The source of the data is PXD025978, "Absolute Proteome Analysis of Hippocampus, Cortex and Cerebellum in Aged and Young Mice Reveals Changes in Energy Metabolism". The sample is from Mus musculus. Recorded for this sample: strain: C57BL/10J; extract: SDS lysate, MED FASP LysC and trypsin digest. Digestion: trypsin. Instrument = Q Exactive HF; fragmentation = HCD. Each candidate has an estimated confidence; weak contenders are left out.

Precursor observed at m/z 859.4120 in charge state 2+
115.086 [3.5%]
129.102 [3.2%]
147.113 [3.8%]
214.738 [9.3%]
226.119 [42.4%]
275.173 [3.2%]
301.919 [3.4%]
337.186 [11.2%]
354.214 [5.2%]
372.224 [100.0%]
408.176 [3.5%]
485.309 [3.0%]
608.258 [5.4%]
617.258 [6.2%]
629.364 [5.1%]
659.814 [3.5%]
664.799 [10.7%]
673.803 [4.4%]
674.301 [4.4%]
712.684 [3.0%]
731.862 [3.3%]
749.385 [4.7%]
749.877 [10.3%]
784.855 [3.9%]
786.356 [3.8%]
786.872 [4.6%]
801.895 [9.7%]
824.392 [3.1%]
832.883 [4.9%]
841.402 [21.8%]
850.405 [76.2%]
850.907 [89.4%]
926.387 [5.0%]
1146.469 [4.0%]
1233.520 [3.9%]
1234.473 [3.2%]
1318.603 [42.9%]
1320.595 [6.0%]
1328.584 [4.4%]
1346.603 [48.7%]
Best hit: SHCGCKDAQGVFIPAGK (85%); something unlisted (15%)
Chemical formula: C73H116N22O22S2; Precursor error: +1.1 ppm; Bond coverage: 4 of 16; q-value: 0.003; Residues whose order the peaks leave open: S1-F12, A15-G16
Peaks accounted for: y1-18 129.102; y1 147.113; int. PAG 226.119; y3 275.173; y4-18 354.214; y4 372.224; y5 485.309; b12-18^2+ 608.258; b12^2+ 617.258; b13-18^2+ 664.799; b13^2+ 673.803; b13^2+ M+1 674.301; b16^2+ 786.356; precursor-18^2+ 850.405; precursor-17^2+ 850.907; b12 1233.520; a13 1318.603; b13-18 1328.584; b13 1346.603